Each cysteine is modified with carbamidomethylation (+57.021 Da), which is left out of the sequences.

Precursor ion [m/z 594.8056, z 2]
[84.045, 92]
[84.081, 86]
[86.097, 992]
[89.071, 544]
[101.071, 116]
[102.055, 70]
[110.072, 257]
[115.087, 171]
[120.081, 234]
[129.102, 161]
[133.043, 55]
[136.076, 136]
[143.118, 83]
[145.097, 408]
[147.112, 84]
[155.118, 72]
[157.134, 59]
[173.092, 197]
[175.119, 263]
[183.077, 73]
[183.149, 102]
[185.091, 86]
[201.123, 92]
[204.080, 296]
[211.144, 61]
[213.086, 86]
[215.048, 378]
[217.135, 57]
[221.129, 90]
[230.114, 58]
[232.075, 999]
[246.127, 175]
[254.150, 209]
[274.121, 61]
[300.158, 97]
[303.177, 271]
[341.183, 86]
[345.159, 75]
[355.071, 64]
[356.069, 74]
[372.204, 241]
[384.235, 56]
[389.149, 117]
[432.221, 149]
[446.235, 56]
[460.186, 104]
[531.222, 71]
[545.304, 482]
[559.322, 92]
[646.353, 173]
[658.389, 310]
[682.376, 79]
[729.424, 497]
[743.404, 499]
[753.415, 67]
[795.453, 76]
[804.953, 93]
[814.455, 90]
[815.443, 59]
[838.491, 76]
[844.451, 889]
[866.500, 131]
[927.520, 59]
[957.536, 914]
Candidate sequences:
* ACLDAILEQR 65%
* ACLDALLEQR 35%
Precursor neutral mass: 1187.597 Da
Matched peaks (first sequence):
  232.08 b2
  86.10 imm L/I
  957.54 y8
  844.45 y7
  729.42 y6
  545.30 y4
  658.39 y5
  204.08 a2
  303.18 y2
  175.12 y1
  246.13 CL-CO internal
  432.22 y3
  389.15 CLD internal
  101.07 imm Q
  460.19 b4
  300.16 LDA internal
  84.05 imm E-H2O
  345.16 b3
  531.22 b5
  102.06 imm E
  274.12 CL internal
  133.04 imm C(cam)

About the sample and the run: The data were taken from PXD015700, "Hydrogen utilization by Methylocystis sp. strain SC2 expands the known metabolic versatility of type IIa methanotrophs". Organism of origin: Methylocystis hydrogenophila. Experimental condition: strain: SC2; material: cells. The peptides result from digestion with trypsin. Analysis was carried out on Q Exactive.